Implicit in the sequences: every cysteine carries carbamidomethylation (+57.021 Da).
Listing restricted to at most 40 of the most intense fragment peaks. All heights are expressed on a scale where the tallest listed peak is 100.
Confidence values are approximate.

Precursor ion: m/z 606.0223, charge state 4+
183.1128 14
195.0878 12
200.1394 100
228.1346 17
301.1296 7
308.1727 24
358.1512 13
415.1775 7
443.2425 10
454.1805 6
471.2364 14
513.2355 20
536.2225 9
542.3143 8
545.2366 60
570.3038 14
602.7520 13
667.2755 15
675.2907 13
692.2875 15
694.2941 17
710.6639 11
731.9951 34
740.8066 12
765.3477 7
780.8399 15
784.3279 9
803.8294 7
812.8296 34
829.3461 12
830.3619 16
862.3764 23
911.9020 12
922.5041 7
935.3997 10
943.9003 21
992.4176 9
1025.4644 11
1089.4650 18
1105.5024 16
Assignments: 454.18 is y3, 692.29 is y5, 829.35 is y6, 415.18 is y6^2+, 992.42 is y7, 1089.47 is y8, 545.24 is y8^2+, 602.75 is y9^2+, 667.28 is y10^2+, 740.81 is y11^2+, 784.33 is y12^2+, 812.83 is y13^2+, 862.38 is y14^2+, 943.90 is y15^2+, 675.29 is y16^3+, 694.29 is y17^3+, 732.00 is y18^3+, 228.13 is b2, 765.35 is y6-CH4SO, 1025.46 is y8-CH4SO, 513.24 is y8-CH4SO^2+, 536.22 is y8-H2O^2+, 780.84 is y13-CH4SO^2+, 803.83 is y13-H2O^2+, 911.90 is y15-CH4SO^2+, 935.40 is y15-NH3^2+, 200.14 is a2, 195.09 is internal-GH, 301.13 is internal-HY, 308.17 is internal-LGH, 358.15 is internal-GHY, 471.24 is internal-LGHY
Rank 1: NILGHYVGSFEDPYHTHCM[Oxidation]K
Conf.: near certain, 99%
Close rivals: none close
Modified residues: oxidation on M19; Calculated mass: 2420.0678 Da; Precursor mass error: -3.2 ppm; Backbone bonds with an ion: 15 of 19; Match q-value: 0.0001; Species: Mus musculus

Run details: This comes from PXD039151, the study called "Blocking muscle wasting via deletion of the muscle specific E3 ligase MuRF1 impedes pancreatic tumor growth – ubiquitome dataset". The origin of the sample is Mus musculus. Digestion protease: trypsin. Setup: Orbitrap Fusion Lumos, HCD.